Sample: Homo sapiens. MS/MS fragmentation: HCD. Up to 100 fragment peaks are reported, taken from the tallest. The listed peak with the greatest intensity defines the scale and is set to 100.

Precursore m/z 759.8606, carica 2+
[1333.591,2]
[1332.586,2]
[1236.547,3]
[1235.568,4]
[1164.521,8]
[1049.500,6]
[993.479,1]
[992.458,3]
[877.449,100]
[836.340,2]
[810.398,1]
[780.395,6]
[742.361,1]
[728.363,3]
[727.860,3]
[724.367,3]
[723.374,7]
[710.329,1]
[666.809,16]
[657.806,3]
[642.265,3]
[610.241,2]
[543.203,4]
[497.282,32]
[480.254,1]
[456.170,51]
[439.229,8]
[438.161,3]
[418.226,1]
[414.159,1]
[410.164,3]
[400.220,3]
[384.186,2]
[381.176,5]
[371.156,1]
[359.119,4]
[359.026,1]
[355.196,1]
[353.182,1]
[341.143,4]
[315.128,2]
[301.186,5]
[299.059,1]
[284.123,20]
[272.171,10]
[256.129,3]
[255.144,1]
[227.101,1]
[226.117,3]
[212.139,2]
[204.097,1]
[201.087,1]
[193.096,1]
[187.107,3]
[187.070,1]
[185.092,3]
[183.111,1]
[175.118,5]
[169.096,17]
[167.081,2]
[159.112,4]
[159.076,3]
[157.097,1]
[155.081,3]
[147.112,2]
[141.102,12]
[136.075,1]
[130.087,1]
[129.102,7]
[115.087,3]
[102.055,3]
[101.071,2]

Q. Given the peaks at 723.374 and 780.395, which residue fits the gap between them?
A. Observed 57.021, residue mass 57.021, matched to glycine (G).

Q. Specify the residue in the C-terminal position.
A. The residue is arginine (R).

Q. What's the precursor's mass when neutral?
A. 1517.707 Da, the result of (m/z minus 1.00728) times 2.

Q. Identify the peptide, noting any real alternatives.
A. VSPADGDPGPEPGAPR (0.99)

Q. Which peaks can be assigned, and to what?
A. 175.118 (y1), 272.171 (y2), 497.282 (y5), 723.374 (y7), 780.395 (y8), 877.449 (y9), 439.229 (y9^2), 1049.500 (y11), 1164.521 (y12), 1235.568 (y13), 666.809 (y14^2), 710.329 (y15^2), 187.107 (b2), 355.196 (b4), 642.265 (b7), 255.144 (y2-NH3), 480.254 (y5-NH3), 657.806 (y14-H2O^2), 169.096 (b2-H2O), 159.112 (a2), 155.081 (internal-PG), 157.097 (internal-SP-CO), 159.076 (internal-AD-CO), 167.081 (internal-SP-H2O), 185.092 (internal-SP), 187.070 (internal-AD), 226.117 (internal-PGA), 227.101 (internal-PE), 256.129 (internal-SPA), 284.123 (internal-PAD), 341.143 (internal-PADG), 359.119 (internal-ADGD), 371.156 (internal-SPAD), 381.176 (internal-PGPE), 456.170 (internal-PADGD), 102.055 (immonium E)

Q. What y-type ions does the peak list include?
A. y1, y2, y5, y7, y8, y9, y11, y12, y13, y14 and y15.

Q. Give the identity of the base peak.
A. m/z 877.449 represents y9, namely the last 9 residues (PGPEPGAPR), charge 1+.

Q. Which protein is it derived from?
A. Alpha-1-syntrophin (SNTA1, Q13424), residues 42 to 57.